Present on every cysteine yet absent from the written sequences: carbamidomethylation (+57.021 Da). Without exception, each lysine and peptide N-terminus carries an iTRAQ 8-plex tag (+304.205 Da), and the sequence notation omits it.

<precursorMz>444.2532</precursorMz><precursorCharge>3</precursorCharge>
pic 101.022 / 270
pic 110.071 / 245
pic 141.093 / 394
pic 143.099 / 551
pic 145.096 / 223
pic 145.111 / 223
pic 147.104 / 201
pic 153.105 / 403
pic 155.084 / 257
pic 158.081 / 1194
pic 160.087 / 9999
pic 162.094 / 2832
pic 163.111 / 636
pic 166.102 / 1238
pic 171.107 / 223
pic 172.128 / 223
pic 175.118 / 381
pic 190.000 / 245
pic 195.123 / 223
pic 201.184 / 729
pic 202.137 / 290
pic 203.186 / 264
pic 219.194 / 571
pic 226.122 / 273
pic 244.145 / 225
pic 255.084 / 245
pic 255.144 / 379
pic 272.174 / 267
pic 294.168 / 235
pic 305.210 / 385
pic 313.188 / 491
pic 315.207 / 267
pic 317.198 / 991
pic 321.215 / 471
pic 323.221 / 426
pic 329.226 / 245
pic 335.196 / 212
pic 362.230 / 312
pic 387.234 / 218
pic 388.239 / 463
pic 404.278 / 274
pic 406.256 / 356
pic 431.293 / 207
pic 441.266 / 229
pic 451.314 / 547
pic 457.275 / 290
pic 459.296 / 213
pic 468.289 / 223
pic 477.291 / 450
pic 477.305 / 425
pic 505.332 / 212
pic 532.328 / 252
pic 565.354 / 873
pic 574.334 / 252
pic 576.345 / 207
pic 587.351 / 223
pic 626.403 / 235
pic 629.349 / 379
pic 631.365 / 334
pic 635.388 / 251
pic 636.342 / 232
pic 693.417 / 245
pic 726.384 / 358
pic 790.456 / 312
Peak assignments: {"175.118": "y1", "255.144": "y2-17", "272.174": "y2", "305.210": "tag ion", "406.256": "b1", "468.289": "y4-64", "477.291": "b2", "574.334": "b3", "629.349": "y5", "631.365": "b4", "790.456": "y8-64"}
Potential peptides:
  TAPGAPM(ox)LPR	probable
Chemical formula: C51[13C]7H99N16[15N]O16S | Mass error: -0.3 ppm | Matched intensity: 10% | Cleavages seen: 7 of 9 | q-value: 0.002 | From protein: Spliceosome associated factor 3, U4/U6 recycling protein (Sart3, Q9JLI8) | Location: 891-900 | Measured neutral mass: 1329.738 Da

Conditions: This sample is of Mus musculus origin. Conditions of this sample: material: cultured fibroblast cells; time: 24 h treatment; medium: DMEM with 10% fetal bovine serum; mixed in run: normal NIH-3T3 and Ras-transformed NIH-3T3 cells treated with vehicle (DMSO), geldanamycin, PU-H71 or pochoxime A. The digestion used trypsin. These spectra were measured on TripleTOF 5600.